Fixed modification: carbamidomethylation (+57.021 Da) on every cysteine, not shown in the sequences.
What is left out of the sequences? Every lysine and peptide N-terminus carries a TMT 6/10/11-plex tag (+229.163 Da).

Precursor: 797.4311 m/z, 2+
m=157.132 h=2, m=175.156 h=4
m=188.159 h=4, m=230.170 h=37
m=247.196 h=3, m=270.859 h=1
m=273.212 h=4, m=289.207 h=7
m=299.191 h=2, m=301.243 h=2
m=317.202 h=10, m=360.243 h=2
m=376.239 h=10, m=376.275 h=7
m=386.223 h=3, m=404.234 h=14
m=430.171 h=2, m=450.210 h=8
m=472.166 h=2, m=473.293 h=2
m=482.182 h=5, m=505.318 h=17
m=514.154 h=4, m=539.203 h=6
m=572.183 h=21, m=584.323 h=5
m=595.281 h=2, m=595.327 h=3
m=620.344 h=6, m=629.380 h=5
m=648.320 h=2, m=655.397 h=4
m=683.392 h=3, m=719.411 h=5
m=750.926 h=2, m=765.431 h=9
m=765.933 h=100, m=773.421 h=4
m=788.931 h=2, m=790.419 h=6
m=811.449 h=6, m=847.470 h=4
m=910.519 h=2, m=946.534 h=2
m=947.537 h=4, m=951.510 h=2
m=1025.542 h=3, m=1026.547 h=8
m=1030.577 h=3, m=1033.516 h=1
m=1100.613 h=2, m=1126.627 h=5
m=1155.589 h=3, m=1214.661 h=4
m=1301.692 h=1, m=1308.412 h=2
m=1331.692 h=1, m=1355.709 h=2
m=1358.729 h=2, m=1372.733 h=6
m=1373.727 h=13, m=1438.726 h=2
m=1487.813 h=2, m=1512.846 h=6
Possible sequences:
1. SSPM[+15.9949]VQVDEK 99%
Modified residues: oxidation on M4 | Theoretical neutral mass: 1592.8486 Da | Precursor error: -0.6 ppm | Intensity explained: 38% | Order not shown by the fragments: P3-M4
Peak assignments:
- cleaved tag, 230.17
- a1, 289.21
- b1, 317.20
- a2, 376.24
- y1, 376.28
- b2-H2O, 386.22
- b2, 404.23
- a3, 473.29
- y2, 505.32
- b4-CH4SO, 584.32
- y3, 620.34
- b4, 648.32
- b5-CH4SO, 683.39
- y4, 719.41
- prec-CH4SO^2+, 765.43
- b6-CH4SO, 811.45
- y5, 847.47
- b7-CH4SO, 910.52
- y6, 946.53
- b8-CH4SO, 1025.54
- y8-CH4SO, 1126.63

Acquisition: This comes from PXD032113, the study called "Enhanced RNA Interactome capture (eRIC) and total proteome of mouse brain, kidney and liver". The sample derives from Mus musculus. Experimental condition: strain: C57BL/6J; genotype: wild type. The digestion used trypsin. Acquisition instrument: Orbitrap Fusion Lumos.